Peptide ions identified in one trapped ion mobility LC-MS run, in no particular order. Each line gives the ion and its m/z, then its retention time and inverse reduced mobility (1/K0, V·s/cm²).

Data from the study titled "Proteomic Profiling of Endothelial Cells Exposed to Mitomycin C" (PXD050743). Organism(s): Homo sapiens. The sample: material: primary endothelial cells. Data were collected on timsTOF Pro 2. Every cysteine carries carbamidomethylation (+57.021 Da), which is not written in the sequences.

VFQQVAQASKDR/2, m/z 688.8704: 11.4 min, 1/K0 1.028
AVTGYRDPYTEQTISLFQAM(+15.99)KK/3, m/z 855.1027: 36.6 min, 1/K0 1.115
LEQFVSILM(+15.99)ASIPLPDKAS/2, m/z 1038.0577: 61.2 min, 1/K0 1.229
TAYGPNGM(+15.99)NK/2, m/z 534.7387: 6.7 min, 1/K0 0.857
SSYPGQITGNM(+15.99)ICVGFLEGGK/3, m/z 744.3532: 47.8 min, 1/K0 0.946
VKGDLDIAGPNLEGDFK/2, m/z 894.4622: 37.1 min, 1/K0 1.105
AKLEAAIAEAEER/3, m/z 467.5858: 21.2 min, 1/K0 0.787
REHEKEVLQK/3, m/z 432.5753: 5.6 min, 1/K0 0.739
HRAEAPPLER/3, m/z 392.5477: 8.0 min, 1/K0 0.724
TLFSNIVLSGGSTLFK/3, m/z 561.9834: 60.4 min, 1/K0 0.882
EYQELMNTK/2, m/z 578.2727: 16.1 min, 1/K0 0.896
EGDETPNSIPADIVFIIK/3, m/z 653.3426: 60.2 min, 1/K0 0.883
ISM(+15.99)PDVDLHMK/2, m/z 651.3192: 23.6 min, 1/K0 0.991
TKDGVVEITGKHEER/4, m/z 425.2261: 8.7 min, 1/K0 0.769
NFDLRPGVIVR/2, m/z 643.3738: 33.9 min, 1/K0 0.949
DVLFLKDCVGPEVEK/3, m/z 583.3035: 40.9 min, 1/K0 0.810
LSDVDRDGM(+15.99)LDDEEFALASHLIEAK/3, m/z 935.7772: 51.8 min, 1/K0 1.139
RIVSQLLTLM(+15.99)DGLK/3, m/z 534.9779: 42.3 min, 1/K0 0.817
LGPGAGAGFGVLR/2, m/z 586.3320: 36.6 min, 1/K0 0.898
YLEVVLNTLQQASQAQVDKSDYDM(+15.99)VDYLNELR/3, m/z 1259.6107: 59.5 min, 1/K0 1.174
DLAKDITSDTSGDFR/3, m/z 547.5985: 29.1 min, 1/K0 0.825
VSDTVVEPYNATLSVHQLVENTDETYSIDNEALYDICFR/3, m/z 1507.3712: 59.8 min, 1/K0 1.254
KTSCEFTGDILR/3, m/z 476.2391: 24.8 min, 1/K0 0.768
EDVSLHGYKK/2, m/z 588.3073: 8.9 min, 1/K0 0.922
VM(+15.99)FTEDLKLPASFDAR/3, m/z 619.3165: 46.8 min, 1/K0 0.876
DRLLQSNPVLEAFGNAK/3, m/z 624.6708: 49.4 min, 1/K0 0.833
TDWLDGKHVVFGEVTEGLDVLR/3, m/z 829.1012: 63.5 min, 1/K0 1.071
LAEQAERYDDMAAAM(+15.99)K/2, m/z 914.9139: 15.9 min, 1/K0 1.116
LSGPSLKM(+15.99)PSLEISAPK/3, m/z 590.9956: 34.6 min, 1/K0 0.840
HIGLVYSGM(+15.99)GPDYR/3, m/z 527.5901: 23.8 min, 1/K0 0.800
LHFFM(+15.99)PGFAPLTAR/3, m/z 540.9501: 49.5 min, 1/K0 0.808
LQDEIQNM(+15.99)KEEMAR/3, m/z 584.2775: 13.0 min, 1/K0 0.853
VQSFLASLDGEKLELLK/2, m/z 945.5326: 54.8 min, 1/K0 1.256
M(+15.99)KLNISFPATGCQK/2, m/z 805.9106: 28.0 min, 1/K0 1.052
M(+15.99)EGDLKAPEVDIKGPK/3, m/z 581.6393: 21.4 min, 1/K0 0.873